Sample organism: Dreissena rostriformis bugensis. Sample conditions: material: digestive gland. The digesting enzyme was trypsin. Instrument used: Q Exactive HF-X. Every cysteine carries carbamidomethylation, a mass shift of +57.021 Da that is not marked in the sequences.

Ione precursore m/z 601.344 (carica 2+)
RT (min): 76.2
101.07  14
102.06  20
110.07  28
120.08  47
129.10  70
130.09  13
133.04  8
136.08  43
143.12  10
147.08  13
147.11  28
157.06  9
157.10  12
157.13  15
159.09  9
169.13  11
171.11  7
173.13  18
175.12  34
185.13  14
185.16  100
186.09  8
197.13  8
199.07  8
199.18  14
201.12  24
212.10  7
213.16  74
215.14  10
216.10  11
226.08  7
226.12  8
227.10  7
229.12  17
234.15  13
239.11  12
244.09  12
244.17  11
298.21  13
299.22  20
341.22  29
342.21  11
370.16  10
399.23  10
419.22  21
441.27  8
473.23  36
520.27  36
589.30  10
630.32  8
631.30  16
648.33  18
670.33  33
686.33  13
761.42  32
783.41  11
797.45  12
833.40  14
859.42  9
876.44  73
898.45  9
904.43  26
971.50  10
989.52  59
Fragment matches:
147.11  y_1
234.15  y_2
419.22  y_4
520.27  y_5
648.33  y_6
761.42  y_7
876.44  y_8
989.52  y_9
213.16  b_2
441.27  b_4
129.10  y_1-H2O
130.09  y_1-NH3
630.32  y_6-H2O
631.30  y_6-NH3
859.42  y_8-NH3
185.16  a_2
101.07  immonium Q
Candidate peptides: {"VLIDLQTGQSK": "99%"}
Molecular formula: C52H92N14O18
Theoretical neutral mass: 1200.6714 Da
Matched intensity: 45%
Bonds covered: 8 of 10
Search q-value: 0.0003
Precursor neutral mass: 1200.673 Da
Order not fixed by the main ion series: V1-L2, G8-Q9